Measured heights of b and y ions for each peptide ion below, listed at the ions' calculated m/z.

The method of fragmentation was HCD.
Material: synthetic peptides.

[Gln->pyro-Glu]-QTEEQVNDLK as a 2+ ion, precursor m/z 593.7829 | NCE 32
m/z: 147.113; Int: 51 y1
m/z: 213.087; Int: 26 b2
m/z: 260.197; Int: 58 y2
m/z: 342.130; Int: 28 b3
m/z: 375.224; Int: 31 y3
m/z: 471.172; Int: 35 b4
m/z: 489.267; Int: 100 y4
m/z: 588.335; Int: 82 y5
m/z: 599.231; Int: 12 b5
m/z: 716.394; Int: 44 y6
m/z: 845.436; Int: 31 y7
m/z: 974.479; Int: 4 y8

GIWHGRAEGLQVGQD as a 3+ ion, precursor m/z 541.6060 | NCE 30
m/z: 134.045; Int: 13 y1
m/z: 171.113; Int: 2 b2
m/z: 262.103; Int: 5 y2
m/z: 319.125; Int: 3 y3
m/z: 418.193; Int: 1 y4
m/z: 454.230; Int: 2 b8^2
m/z: 482.741; Int: 6 b9^2
m/z: 494.251; Int: 2 b4
m/z: 539.283; Int: 17 b10^2
m/z: 603.312; Int: 100 b11^2
m/z: 652.847; Int: 21 b12^2
m/z: 681.357; Int: 22 b13^2
m/z: 745.387; Int: 4 b14^2
m/z: 907.453; Int: 2 b8
m/z: 964.475; Int: 1 b9
m/z: 1077.559; Int: 6 b10
m/z: 1205.617; Int: 4 b11

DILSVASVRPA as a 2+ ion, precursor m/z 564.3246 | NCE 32
m/z: 187.108; Int: 19 y2
m/z: 229.118; Int: 71 b2
m/z: 342.202; Int: 19 b3
m/z: 343.209; Int: 14 y3
m/z: 350.211; Int: 2 y7^2
m/z: 429.234; Int: 8 b4
m/z: 442.277; Int: 10 y4
m/z: 528.303; Int: 1 b5
m/z: 529.309; Int: 37 y5
m/z: 599.340; Int: 1 b6
m/z: 600.346; Int: 100 y6
m/z: 699.415; Int: 35 y7
m/z: 786.447; Int: 77 y8
m/z: 899.531; Int: 28 y9
m/z: 941.541; Int: 7 b9

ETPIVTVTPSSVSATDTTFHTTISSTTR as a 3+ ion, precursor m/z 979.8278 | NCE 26
m/z: 175.119; Int: 1 y1
m/z: 328.150; Int: 1 b3
m/z: 441.234; Int: 8 b4
m/z: 540.303; Int: 9 b5
m/z: 551.278; Int: 5 y5
m/z: 641.350; Int: 2 b6
m/z: 676.844; Int: 1 y12^2
m/z: 740.419; Int: 2 b7
m/z: 765.410; Int: 5 y7
m/z: 820.400; Int: 2 y15^2
m/z: 863.916; Int: 2 y16^2
m/z: 866.458; Int: 6 y8
m/z: 913.450; Int: 2 y17^2
m/z: 956.966; Int: 5 y18^2
m/z: 1000.482; Int: 5 y19^2
m/z: 1003.517; Int: 8 y9
m/z: 1049.008; Int: 100 y20^2
m/z: 1099.532; Int: 78 y21^2
m/z: 1149.066; Int: 23 y22^2
m/z: 1150.585; Int: 5 y10
m/z: 1199.590; Int: 58 y23^2
m/z: 1249.125; Int: 29 y24^2
m/z: 1251.633; Int: 4 y11
m/z: 1305.667; Int: 2 y25^2
m/z: 1352.680; Int: 6 y12
m/z: 1354.193; Int: 4 y26^2
m/z: 1467.707; Int: 4 y13
m/z: 1568.755; Int: 6 y14
m/z: 1639.792; Int: 2 y15
m/z: 1726.824; Int: 6 y16

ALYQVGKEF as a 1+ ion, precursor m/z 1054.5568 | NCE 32
m/z: 185.128; Int: 39 b2
m/z: 295.129; Int: 10 y2
m/z: 348.192; Int: 83 b3
m/z: 423.224; Int: 49 y3
m/z: 476.250; Int: 100 b4
m/z: 480.245; Int: 90 y4
m/z: 575.319; Int: 46 b5
m/z: 579.314; Int: 68 y5
m/z: 632.340; Int: 17 b6
m/z: 707.372; Int: 15 y6
m/z: 760.435; Int: 12 b7
m/z: 870.436; Int: 27 y7
m/z: 889.478; Int: 80 b8